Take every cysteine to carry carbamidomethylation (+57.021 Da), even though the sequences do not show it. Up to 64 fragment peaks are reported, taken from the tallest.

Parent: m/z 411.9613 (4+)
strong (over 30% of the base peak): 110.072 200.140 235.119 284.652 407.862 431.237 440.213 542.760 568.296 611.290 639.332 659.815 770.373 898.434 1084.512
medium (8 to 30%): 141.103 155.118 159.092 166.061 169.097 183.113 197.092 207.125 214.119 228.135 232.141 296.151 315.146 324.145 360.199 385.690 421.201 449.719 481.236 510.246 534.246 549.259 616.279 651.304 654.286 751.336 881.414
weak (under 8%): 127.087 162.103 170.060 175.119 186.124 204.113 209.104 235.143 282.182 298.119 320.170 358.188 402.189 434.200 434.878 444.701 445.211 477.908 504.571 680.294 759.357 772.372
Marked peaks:
mz,ion
175.12,y(1)+ +R
232.14,y(2)+ +G
360.20,y(3)+ +Q
431.24,y(4)+ +A
568.30,y(5)+ +H
284.65,y(5)++
639.33,y(6)+ +A
320.17,y(6)++
770.37,y(7)+ +M
385.69,y(7)++
898.43,y(8)+ +Q
449.72,y(8)++
1084.51,y(9)+ +W
542.76,y(9)++
611.29,y(10)++ +H
407.86,y(10)+++
659.82,y(11)++ +P
440.21,y(11)+++
477.91,y(12)+++ +I
214.12,b(2)+ +VN
881.41,y(8)-NH3+
534.25,y(9)-NH3++
651.30,y(11)-NH3++
197.09,b(2)-NH3+
186.12,a(2)+
200.14,internal-NI-CO
207.13,internal-PH-CO
209.10,internal-AH
228.14,internal-NI
235.12,internal-PH
296.15,internal-HW-CO
315.15,internal-WQ
324.15,internal-HW
421.20,internal-PHW
549.26,internal-PHWQ
680.29,internal-PHWQM
751.34,internal-PHWQMA
110.07,imm. H
159.09,imm. W
ID: VNIPHWQMAHAQGR
Estimated probability: 99%
Alternative assignments: none found
Chemical formula: C72H109N25O18S
Monoisotopic mass: 1643.8103 Da
Precursor mass error: +3.5 ppm
Backbone bonds with an ion: 12 of 13
Taxon: Homo sapiens
Measured neutral mass: 1643.816 Da

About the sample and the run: Species: Homo sapiens. The protein sample was treated with trypsin for digestion. The fragments were produced by HCD.